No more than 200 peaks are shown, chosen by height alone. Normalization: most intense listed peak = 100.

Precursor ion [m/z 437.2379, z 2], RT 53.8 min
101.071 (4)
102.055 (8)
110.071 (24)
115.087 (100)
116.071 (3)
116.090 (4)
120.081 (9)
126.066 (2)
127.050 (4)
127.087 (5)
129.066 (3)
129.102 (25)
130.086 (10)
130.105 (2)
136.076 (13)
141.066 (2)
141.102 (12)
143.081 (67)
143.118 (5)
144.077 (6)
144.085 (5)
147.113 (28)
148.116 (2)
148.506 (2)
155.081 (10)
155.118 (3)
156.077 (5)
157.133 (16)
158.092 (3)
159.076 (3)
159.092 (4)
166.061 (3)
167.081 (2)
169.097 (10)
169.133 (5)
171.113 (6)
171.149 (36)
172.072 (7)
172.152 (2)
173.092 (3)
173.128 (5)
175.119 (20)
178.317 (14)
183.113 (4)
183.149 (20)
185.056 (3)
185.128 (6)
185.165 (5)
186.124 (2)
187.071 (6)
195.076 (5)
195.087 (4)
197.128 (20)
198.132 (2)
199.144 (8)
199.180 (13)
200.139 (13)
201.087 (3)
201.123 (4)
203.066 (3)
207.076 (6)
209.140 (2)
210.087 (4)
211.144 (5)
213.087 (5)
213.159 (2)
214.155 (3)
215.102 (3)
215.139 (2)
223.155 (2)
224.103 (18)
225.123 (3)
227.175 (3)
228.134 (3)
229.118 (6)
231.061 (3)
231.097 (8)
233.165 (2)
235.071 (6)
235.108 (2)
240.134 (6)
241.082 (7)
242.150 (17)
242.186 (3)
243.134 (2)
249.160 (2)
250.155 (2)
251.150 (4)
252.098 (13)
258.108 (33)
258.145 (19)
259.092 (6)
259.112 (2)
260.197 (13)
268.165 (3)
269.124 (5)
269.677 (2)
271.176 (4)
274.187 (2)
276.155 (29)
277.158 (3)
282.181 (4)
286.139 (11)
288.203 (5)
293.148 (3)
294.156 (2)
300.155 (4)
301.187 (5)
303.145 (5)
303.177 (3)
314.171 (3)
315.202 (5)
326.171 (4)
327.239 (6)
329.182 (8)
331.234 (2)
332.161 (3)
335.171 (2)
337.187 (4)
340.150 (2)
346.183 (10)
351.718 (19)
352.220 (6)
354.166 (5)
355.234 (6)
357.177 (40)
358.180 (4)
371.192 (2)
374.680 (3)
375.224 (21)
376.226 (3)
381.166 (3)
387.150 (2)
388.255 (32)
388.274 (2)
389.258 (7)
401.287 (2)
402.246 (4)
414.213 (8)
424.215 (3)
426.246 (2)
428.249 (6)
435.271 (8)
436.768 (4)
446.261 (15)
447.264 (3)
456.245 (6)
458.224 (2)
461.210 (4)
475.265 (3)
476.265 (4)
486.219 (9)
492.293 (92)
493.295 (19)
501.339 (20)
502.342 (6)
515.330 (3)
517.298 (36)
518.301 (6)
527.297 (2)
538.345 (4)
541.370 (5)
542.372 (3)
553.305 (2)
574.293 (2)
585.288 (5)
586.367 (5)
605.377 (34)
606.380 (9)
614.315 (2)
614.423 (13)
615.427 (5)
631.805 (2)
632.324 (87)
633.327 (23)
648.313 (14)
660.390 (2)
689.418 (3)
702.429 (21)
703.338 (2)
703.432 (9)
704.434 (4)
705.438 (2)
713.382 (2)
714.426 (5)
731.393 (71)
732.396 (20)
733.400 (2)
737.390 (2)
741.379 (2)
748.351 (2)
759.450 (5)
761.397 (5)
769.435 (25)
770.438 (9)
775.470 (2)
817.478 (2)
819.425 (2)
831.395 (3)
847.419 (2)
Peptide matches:
#1 AAVDEGALK (confidence 0.99)
Modified residues: none
Formula: C37H64N10O14
Calculated mass: 872.4603 Da
Precursor error: +1.0 ppm
Bonds covered: 7 of 8
Order not fixed by the main ion series: none
Peak identities: y1 = 147.113, y2 = 260.197, y3 = 331.234, y4 = 388.255, y5 = 517.298, y6 = 632.324, y7 = 731.393, b2 = 143.081, b3 = 242.150, b4 = 357.177, b5 = 486.219, y1-H2O = 129.102, y1-NH3 = 130.086, y2-H2O = 242.186, y6-H2O = 614.315, y7-H2O = 713.382, a2 = 115.087, a3 = 214.155, a4 = 329.182, a5 = 458.224, internal EGA = 258.108, internal AVD = 286.139, internal EGAL = 371.192, immonium E = 102.055, a2 isotope = 116.090, y1-H2O isotope = 130.105, b2 isotope = 144.085, y1 isotope = 148.116, internal EGA isotope = 259.112, b4 isotope = 358.180, y4 isotope = 389.258, y5 isotope = 518.301, y6 isotope = 633.327, y7 isotope = 732.396, y7 2nd isotope = 733.400

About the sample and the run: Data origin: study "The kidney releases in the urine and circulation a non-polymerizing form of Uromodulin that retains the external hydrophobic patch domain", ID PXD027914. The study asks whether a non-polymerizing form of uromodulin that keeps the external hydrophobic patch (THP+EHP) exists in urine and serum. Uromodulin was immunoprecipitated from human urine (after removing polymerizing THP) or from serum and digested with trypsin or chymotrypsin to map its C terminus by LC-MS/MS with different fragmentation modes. The sample: organism: Homo sapiens; method: Orbitrap Fusion Lumos, trypsin digest, EThcD. Proteins were digested with trypsin. Precursor fragmentation: HCD.